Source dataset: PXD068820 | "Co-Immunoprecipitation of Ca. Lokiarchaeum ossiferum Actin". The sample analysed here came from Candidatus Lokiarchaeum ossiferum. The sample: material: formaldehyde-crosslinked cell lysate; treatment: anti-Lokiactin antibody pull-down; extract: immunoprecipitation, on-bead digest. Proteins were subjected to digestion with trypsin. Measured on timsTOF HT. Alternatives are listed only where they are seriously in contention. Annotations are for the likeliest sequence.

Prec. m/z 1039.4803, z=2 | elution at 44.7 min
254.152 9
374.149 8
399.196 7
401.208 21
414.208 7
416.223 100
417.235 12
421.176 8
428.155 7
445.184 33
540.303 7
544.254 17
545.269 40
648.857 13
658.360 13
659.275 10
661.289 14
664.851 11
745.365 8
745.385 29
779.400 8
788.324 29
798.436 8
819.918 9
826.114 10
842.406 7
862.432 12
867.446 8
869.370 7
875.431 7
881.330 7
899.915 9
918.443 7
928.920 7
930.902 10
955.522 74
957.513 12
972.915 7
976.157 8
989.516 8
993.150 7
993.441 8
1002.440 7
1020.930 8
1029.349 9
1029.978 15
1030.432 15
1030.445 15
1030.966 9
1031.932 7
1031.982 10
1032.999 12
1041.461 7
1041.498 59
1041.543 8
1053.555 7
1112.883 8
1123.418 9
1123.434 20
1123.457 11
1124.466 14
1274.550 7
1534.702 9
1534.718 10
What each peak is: 416.223 y4; 545.269 y5; 658.360 y6; 745.385 y7; 955.522 y9; 1534.702 y14; 374.149 b3; 445.184 b4; 544.254 b5; 659.275 b6; 788.324 b7; 1123.434 b10; 399.196 y4-NH3; 428.155 b4-NH3; 1030.966 p-NH3++; 540.303 PLSLE internal
Proposed sequence: NQMAVDEN(deam)GYPLSLEPSGR
Confidence: probable
Intensity explained: 45% | Cleavages seen: 10 of 18 | Source protein: Peptidase S8/S53 domain-containing protein (NEF87_001474, A0ABY6HNV3) | Location: 226-244 | Taxon: Candidatus Lokiarchaeum | Observed mass: 2076.946 Da